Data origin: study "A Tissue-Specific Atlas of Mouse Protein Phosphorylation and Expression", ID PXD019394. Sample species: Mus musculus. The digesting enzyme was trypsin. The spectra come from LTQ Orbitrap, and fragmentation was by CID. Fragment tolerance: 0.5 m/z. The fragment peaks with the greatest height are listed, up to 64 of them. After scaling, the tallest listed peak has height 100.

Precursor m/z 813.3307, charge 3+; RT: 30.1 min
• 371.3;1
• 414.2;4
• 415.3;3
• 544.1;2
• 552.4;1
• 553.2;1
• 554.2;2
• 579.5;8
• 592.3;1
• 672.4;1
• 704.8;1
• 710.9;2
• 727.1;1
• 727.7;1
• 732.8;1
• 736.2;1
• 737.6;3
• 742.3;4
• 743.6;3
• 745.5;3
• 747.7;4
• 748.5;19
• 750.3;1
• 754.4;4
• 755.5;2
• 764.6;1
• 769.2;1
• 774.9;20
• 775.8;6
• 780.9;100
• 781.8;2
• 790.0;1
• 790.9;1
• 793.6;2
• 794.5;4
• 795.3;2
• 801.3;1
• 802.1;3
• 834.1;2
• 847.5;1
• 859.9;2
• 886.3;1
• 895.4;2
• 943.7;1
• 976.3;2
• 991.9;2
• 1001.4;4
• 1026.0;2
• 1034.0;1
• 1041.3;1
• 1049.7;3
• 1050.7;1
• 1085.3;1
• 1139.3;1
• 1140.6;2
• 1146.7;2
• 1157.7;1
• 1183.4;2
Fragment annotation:
579.5	y10²⁺
743.6	y18³⁺
745.5	y6
780.9	parent-H3PO4³⁺
834.1	b7
1049.7	y17²⁺
Proposed peptide: IPEPDS(ph)DEHT(ph)PAEDEVKNQK (99%)
Modified residues: phosphorylation on S6 and phosphorylation on T10
Monoisotopic mass: 2436.9724 Da
Precursor mass error: -0.9 ppm
Intensity explained: 47%
Protein match: NKAP-like protein (Nkapl, Q5SZT7)
Residues: 144-163
Residues the ladder does not order: I1-P2, P4-D7, E8-T10, P11-D14, E15-K20